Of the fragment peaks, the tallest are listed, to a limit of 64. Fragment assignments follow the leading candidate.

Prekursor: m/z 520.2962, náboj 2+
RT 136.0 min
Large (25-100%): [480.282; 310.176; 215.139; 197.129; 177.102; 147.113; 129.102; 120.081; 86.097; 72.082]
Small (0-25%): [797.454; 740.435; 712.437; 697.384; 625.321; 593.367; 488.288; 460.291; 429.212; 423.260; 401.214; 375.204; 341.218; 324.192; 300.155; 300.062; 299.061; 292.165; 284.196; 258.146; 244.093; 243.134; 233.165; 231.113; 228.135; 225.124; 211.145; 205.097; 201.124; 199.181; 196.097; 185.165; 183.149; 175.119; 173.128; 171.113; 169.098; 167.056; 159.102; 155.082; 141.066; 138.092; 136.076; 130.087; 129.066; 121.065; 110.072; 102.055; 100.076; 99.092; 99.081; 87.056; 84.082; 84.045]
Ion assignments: 120.081 -> immonium F; 86.097 -> immonium L/I; 215.139 -> a2; 147.113 -> y1; 310.176 -> y2; 129.102 -> y1-H2O; 480.282 -> y4; 177.102 -> int GF-CO; 136.076 -> immonium Y; 593.367 -> y5; 84.082 -> immonium K-NH3; 130.087 -> y1-NH3; 225.124 -> b2-H2O; 797.454 -> y7; 102.055 -> a1; 84.045 -> immonium E-H2O; 375.204 -> int GFLG; 243.134 -> b2; 429.212 -> b4-H2O; 284.196 -> int LGL; 423.260 -> y3; 205.097 -> int GF; 740.435 -> y6; 171.113 -> int LG; 292.165 -> y2-H2O; 300.155 -> b3
Best candidate: ELGFLGLYK, probability 99%
Monoisotopic mass: 1038.5750 Da; Matched intensity: 65%; Order taken from the database: E1-L2

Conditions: The study covers Caenorhabditis elegans and Homo sapiens. Peptides were produced with trypsin as the protease. Which instrument and fragmentation? Q Exactive HF and HCD.